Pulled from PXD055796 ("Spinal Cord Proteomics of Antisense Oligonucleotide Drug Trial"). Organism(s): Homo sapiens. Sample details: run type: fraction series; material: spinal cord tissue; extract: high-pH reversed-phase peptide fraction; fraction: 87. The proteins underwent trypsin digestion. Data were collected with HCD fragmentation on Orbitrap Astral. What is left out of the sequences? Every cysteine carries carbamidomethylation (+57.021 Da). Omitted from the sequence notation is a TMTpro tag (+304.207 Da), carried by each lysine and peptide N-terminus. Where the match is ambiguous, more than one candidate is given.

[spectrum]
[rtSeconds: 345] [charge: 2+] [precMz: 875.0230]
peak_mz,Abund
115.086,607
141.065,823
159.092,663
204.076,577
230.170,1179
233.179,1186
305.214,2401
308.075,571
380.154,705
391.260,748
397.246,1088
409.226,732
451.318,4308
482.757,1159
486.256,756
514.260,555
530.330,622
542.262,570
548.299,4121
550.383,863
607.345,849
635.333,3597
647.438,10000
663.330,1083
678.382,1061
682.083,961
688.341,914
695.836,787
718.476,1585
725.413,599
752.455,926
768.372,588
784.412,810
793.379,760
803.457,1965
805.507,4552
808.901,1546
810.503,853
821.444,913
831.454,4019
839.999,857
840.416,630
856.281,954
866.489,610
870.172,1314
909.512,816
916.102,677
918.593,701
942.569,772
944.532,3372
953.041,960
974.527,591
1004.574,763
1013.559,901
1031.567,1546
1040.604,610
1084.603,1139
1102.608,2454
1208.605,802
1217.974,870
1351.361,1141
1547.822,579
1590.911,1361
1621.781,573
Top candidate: NESPVISAPVK - 0.99
Modified residues: only the fixed ones
Chemical formula: C66[13C]14H135N15[15N]4O23
Calculated monoisotopic mass: 1748.0329 Da
Error: -0.8 ppm
Intensity explained: 56%
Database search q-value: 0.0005
Protein: Microtubule-associated protein 6 (MAP6, Q96JE9)
Species: Homo sapiens
Order not shown by the fragments: N1-E2, P4-V5
Peak labels: 451.318 = y1, 550.383 = y2, 647.438 = y3, 718.476 = y4, 805.507 = y5, 918.593 = y6, 548.299 = b2, 635.333 = b3, 831.454 = b5, 944.532 = b6, 1031.567 = b7, 1102.608 = b8, 1013.559 = b7-H2O, 1084.603 = b8-H2O, 391.260 = a1, 803.457 = a5, 397.246 = int(SPVI), 305.214 = whole tag